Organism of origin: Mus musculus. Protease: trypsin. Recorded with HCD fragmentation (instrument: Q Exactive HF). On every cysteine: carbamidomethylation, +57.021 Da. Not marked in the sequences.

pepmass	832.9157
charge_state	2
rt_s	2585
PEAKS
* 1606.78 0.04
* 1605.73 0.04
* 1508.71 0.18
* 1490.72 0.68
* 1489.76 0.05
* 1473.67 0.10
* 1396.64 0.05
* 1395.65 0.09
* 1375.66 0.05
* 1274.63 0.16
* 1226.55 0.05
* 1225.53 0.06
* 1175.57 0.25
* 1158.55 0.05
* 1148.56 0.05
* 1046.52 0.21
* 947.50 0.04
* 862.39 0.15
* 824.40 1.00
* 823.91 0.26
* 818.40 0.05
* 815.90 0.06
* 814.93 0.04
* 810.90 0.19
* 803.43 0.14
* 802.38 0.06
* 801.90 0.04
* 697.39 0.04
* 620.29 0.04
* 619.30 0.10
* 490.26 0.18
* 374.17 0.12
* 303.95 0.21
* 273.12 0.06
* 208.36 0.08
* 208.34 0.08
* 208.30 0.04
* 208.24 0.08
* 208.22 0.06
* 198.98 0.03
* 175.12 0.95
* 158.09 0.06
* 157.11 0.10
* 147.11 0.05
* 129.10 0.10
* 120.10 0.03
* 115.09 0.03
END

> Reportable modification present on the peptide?
Negative.

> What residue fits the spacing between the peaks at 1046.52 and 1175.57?
Delta = 129.05; match: glutamate (E) (residue mass 129.04).

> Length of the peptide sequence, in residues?
Its length is 14 residues.

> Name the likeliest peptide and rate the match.
RIGIFSENEEVTDR
Match confidence: confident, 99%

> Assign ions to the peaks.
y1-H2O 157.11
y1-NH3 158.09
y1 175.12
y2-NH3 273.12
y3-NH3 374.17
y4 490.26
y5 619.30
b7 803.43
prec-H2O^2 823.91
prec-NH3^2 824.40
y7 862.39
b9 1046.52
b10 1175.57
y10 1225.53
b11 1274.63
b13-NH3 1473.67
b13 1490.72
y13 1508.71

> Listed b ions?
b7, b9, b10, b11 and b13.

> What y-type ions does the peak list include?
y1, y4, y5, y7, y10 and y13.

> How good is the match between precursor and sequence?
The calculated value is m/z 832.9156, and the resulting error is +0.2 ppm.